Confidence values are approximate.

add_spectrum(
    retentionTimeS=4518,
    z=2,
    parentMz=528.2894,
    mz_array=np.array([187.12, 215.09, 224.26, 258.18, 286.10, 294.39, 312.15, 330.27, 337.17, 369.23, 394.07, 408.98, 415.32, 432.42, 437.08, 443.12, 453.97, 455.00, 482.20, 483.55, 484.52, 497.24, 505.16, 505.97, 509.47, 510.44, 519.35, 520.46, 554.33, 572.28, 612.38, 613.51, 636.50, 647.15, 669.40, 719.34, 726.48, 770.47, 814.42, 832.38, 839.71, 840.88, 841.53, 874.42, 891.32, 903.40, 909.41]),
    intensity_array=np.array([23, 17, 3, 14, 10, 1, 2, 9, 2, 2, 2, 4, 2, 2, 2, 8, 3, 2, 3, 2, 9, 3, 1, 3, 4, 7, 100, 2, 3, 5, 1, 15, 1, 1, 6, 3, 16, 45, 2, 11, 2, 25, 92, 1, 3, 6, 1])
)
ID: DVDLEFLAK[+6.0201]
How sure: confident, 99%
Modified residues: a heavy SILAC label on K9
Calculated monoisotopic mass: 1054.5642 Da
Error: +0.0 ppm
Matched intensity: 67%
Cleavages seen: 7 of 8
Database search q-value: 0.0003
Protein match: Transitional endoplasmic reticulum ATPase (Vcp, Q01853)
Observed mass: 1054.564 Da
Stretches of unproven order: D1-V2
Identified fragments: 187.12 [a2], 215.09 [b2], 224.26 [y2], 330.27 [b3], 337.17 [y3], 443.12 [b4], 484.52 [y4], 519.35 [precursor-H2O++], 554.33 [b5-H2O], 572.28 [b5], 613.51 [y5], 719.34 [b6], 726.48 [y6], 832.38 [b7], 841.53 [y7], 903.40 [b8]

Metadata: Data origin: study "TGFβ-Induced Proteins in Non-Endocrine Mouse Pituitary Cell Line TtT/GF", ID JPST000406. Sample organism: Mus musculus. Experimental condition: strain: TtT/GF; material: cultured cells; silac mix: vehicle (light) and SB431542 TGFβ receptor I inhibitor (heavy); fraction: fraction 1. Proteins were proteolysed with trypsin. The experiment used LTQ Orbitrap as its mass spectrometer. Fragment tolerance: 0.5 m/z.